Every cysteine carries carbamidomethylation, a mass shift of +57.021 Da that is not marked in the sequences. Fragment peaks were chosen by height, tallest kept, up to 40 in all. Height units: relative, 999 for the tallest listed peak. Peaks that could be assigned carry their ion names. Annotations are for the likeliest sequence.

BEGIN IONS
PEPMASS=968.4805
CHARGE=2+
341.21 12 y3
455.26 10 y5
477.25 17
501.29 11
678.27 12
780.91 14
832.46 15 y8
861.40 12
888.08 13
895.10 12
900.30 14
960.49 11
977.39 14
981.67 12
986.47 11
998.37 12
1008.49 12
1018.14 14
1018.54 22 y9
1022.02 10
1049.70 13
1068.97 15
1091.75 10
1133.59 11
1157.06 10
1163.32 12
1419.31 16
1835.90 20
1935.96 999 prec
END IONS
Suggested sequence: VSNDNQFLWELIGGPPK and a sodium ion in place of a proton (+21.982 Da), position not fixed by the fragments
Confidence in the match: possible, 40%
Neutral mass: 1934.946 Da

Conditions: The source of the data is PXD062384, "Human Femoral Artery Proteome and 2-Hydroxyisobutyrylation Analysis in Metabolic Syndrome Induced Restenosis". Sample: Homo sapiens. The digest was prepared with trypsin. Spectrometer: timsTOF Pro. The peak lists were processed by MaxQuant, which moves fragments of known charge to their 1+ m/z.